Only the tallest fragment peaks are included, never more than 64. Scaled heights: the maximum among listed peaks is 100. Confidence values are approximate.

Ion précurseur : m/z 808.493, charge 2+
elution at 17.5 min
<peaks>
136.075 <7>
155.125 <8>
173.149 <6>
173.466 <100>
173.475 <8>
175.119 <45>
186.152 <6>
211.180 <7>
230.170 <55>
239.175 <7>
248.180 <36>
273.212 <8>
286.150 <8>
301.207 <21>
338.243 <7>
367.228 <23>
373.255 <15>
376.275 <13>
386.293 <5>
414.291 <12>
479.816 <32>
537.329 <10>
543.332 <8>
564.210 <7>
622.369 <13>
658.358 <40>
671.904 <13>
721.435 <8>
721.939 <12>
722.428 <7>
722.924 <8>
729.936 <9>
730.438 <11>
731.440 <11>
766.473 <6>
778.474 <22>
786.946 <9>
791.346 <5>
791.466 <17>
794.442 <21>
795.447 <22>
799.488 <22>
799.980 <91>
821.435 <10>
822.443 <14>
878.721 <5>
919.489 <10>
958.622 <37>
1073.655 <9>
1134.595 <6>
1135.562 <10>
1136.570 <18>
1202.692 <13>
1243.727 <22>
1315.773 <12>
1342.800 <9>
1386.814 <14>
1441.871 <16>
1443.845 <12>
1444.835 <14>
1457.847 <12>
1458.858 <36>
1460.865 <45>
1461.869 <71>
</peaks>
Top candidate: [+229.1629]-AIEDK[+229.1629]VEVVR, very strong
Mods: a TMT 6/10/11-plex tag on the N-terminus and a TMT 6/10/11-plex tag on K5
Chemical formula: C66[13C]8H128N16[15N]2O21
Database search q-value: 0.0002
Peak identities:
799.980  precursor-NH3^2
230.170  intact tag
175.119  y1
658.358  b4
958.622  y6
479.816  y6^2
799.488  precursor-H2O^2
1243.727  b7
301.207  b1
1441.871  b9
373.255  y3
671.904  b8^2
1202.692  y8
622.369  b7^2
1315.773  y9
414.291  b2
721.939  b9^2 isotope
537.329  y7^2
1342.800  b8
1073.655  y7
721.435  b9^2
273.212  a1
543.332  b3
386.293  a2

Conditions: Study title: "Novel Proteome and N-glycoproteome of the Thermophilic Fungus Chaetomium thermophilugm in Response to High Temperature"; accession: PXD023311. The sample comes from Thermochaetoides thermophila. The sample: strain: CGMCC 3.17990; material: mycelium; medium: CCM medium; time: 3 days growth; temperature: 30, 50 and 55 °C mixed in one TMT set; fraction: 15. Enzymatic digestion was performed using trypsin. The peptide ions were fragmented by HCD; the mass spectrometer was Q Exactive Plus.